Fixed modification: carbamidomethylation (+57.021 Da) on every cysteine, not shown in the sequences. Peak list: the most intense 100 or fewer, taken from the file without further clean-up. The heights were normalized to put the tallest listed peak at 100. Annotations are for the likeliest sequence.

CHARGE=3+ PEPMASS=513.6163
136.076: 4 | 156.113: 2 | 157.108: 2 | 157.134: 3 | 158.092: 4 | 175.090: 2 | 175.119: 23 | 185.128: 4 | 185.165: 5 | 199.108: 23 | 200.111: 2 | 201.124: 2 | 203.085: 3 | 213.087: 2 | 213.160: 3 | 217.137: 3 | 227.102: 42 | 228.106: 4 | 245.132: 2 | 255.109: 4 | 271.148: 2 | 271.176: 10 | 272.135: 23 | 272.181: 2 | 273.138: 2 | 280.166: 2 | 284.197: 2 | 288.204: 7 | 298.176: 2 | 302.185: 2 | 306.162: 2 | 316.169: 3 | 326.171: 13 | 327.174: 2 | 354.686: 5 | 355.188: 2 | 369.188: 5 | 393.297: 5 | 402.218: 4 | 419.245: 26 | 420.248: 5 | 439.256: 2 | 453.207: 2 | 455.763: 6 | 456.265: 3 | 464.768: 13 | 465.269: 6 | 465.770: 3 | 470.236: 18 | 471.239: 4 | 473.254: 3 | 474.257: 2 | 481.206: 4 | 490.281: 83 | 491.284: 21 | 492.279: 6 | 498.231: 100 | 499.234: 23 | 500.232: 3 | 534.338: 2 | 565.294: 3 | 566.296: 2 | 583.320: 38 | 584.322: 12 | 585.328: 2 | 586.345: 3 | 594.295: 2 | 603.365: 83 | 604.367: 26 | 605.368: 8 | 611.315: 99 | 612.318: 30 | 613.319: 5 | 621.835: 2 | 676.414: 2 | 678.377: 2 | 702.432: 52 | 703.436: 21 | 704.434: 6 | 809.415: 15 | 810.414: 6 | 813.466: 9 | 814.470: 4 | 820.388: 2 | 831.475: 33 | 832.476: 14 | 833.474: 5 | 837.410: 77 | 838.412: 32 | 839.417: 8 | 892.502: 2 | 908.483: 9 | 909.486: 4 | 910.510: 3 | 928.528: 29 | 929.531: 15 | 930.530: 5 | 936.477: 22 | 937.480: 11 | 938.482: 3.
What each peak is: 175.119 [y1 +R]; 288.204 [y2 +L]; 419.245 [y3 +M]; 490.281 [y4 +A]; 603.365 [y5 +L]; 302.185 [y5²⁺]; 702.432 [y6 +V]; 831.475 [y7 +E]; 928.528 [y8 +P]; 464.768 [y8²⁺]; 272.135 [b2 +RD]; 369.188 [b3 +P]; 498.231 [b4 +E]; 611.315 [b5 +L]; 306.162 [b5²⁺]; 354.686 [b6²⁺ +P]; 837.410 [b7 +E]; 936.477 [b8 +V]; 157.108 [y1-H2O]; 158.092 [y1-NH3]; 271.176 [y2-NH3]; 402.218 [y3-NH3]; 473.254 [y4-NH3]; 813.466 [y7-H2O]; 910.510 [y8-H2O]; 455.763 [y8-H2O²⁺]; 255.109 [b2-NH3]; 481.206 [b4-NH3]; 820.388 [b7-NH3]; 470.236 [a4]; 583.320 [a5]; 809.415 [a7]; 908.483 [a8]; 157.134 [int(LA-CO)]; 175.090 [int(AM-CO)]; 185.128 [int(LA)]; 185.165 [int(VL-CO)]; 199.108 [int(PE-CO)]; 203.085 [int(AM)]; 213.087 [int(DP)]; 213.160 [int(VL)]; 217.137 [int(ML-CO)]; 227.102 [int(PE)]; 245.132 [int(ML)]; 284.197 [int(VLA)]; 316.169 [int(LAM)]; 326.171 [int(PEV)]; 439.256 [int(LPEV)]; 200.111 [int(PE-CO) iso1]; 228.106 [int(PE) iso1]; 272.181 [y2-NH3 iso1]; 273.138 [b2 iso1]; 327.174 [int(PEV) iso1]; 355.188 [b6²⁺ iso1]; 420.248 [y3 iso1]; 456.265 [y8-H2O²⁺ iso1]; 465.269 [y8²⁺ iso1]; 465.770 [y8²⁺ iso2]; 471.239 [a4 iso1]; 474.257 [y4-NH3 iso1]; 491.284 [y4 iso1]; 499.234 [b4 iso1]; 584.322 [a5 iso1]; 585.328 [a5 iso2]; 604.367 [y5 iso1]; 605.368 [y5 iso2]; 612.318 [b5 iso1]; 613.319 [b5 iso2]; 703.436 [y6 iso1]; 704.434 [y6 iso2]; 810.414 [a7 iso1]; 814.470 [y7-H2O iso1]; 832.476 [y7 iso1]; 833.474 [y7 iso2]; 838.412 [b7 iso1]; 839.417 [b7 iso2]; 909.486 [a8 iso1]; 929.531 [y8 iso1]; 930.530 [y8 iso2]; 937.480 [b8 iso1]; 938.482 [b8 iso2]
Best candidate: RDPELPEVLAMLR (near certain)
Modified residues: none | Theoretical neutral mass: 1537.8286 Da | Matched intensity: 96% | Cleavages seen: 11 of 12 | Observed mass: 1537.827 Da | Peptide ends: one end was not made by the enzyme | Residues the ladder does not order: R1-D2

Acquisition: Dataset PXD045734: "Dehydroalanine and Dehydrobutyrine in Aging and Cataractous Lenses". Sample source (organism): Homo sapiens. Sample conditions: material: lens fiber cells; extract: urea-insoluble fraction. The protease here was trypsin. Mass spectrometer: Q Exactive. Fragmentation method: HCD.